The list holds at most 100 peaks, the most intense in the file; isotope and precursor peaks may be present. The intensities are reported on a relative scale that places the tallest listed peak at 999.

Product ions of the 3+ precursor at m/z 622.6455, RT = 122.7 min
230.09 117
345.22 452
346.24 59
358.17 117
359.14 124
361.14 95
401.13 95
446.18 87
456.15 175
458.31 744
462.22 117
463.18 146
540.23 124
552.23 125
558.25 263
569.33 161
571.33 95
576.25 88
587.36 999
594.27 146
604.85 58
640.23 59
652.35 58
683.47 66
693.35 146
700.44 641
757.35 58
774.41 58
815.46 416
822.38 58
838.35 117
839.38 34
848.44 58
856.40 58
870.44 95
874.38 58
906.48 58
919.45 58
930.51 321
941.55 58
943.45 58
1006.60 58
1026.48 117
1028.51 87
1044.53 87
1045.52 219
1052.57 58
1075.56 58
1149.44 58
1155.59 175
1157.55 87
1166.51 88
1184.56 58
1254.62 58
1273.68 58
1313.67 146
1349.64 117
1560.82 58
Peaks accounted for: 345.22 = y_3 | 458.31 = y_4 | 463.18 = b_4-H2O | 569.33 = y_5-H2O | 587.36 = y_5 | 594.27 = b_5 | 693.35 = b_6 | 700.44 = y_6 | 815.46 = y_7 | 822.38 = b_7 | 1044.53 = y_9 | 1149.44 = b_10-NH3 | 1166.51 = b_10 | 1254.62 = y_11-H2O
Proposed peptide: EYTSLVENDDIEIGIR
Est. probability: 99%
Mods: none | Theoretical neutral mass: 1864.9054 Da | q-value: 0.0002 | Neutral mass: 1864.915 Da

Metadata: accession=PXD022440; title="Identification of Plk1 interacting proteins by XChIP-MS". The origin of the sample is Xenopus laevis. The sample: material: chromatin immunoprecipitate from sperm nuclei replicated in egg extract; extract: formaldehyde cross-linked chromatin immunoprecipitation, in-gel tryptic digest. Cleaved with trypsin. Acquisition instrument: TripleTOF 4600.